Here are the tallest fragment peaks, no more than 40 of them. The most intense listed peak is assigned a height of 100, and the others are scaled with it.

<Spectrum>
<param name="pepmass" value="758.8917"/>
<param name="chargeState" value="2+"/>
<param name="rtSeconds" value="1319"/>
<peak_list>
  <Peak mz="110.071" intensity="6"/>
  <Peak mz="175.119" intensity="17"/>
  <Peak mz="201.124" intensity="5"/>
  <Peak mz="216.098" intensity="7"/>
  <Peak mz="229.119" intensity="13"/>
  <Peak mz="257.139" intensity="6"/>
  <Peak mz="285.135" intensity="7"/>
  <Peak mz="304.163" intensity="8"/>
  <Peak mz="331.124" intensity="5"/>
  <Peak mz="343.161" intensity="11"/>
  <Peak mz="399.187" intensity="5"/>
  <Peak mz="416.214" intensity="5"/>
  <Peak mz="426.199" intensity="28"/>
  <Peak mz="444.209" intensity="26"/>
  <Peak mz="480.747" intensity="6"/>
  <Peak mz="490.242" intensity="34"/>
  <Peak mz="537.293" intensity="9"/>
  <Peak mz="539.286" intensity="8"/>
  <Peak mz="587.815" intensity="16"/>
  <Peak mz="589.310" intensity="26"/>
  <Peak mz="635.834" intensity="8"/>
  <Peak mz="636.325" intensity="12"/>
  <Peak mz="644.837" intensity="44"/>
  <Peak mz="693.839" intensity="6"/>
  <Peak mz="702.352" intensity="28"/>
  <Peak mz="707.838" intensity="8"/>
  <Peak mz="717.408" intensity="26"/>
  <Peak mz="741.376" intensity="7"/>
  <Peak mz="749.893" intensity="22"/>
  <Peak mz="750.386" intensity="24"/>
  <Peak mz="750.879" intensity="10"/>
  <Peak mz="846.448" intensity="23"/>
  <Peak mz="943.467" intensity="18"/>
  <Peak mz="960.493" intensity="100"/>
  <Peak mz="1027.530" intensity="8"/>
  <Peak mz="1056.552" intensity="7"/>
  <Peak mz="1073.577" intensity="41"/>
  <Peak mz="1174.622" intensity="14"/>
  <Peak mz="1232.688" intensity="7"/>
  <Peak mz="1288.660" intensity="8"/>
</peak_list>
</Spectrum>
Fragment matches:
960.493  y7
644.837  y10++
1073.577  y8
490.242  y3
426.199  b4-H2O
702.352  y11++
717.408  y5
589.310  y4
444.209  b4
750.386  prec-NH3++
846.448  y6
749.893  prec-H2O++
943.467  y7-NH3
175.119  y1
587.815  y9++
1174.622  y9
229.119  b2
636.325  y10-NH3++
343.161  b3
537.293  y8++
539.286  b5-H2O
304.163  y2
1288.660  y10
635.834  y10-H2O++
216.098  int. NT
1056.552  y8-NH3
693.839  y11-NH3++
480.747  y7++
201.124  a2
416.214  a4
331.124  int. DNT
Candidate sequences:
#1 LDNTINEKVWER (prob. 0.99)
PTMs: none
Calculated mass: 1515.7682 Da
Matched intensity: 91%
Backbone bonds with an ion: 11 of 11
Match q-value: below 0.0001
Source protein: Large ribosomal subunit protein eL31 (rpl31e, Q6M155)
Residues: 46-57
Organism: Methanococcus maripaludis
Neutral mass: 1515.769 Da
Order not fixed by the main ion series: none

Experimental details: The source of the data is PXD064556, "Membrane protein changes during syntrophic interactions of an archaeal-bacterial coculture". Organisms in this study: Nitratidesulfovibrio vulgaris str. Hildenborough and Methanococcus maripaludis S2. Sample details: treatment: monoculture; material: whole cells; medium: CCMA medium, anaerobic, 37 °C; time: stationary phase. Protease: trypsin. Acquired on Orbitrap Exploris 480 with HCD.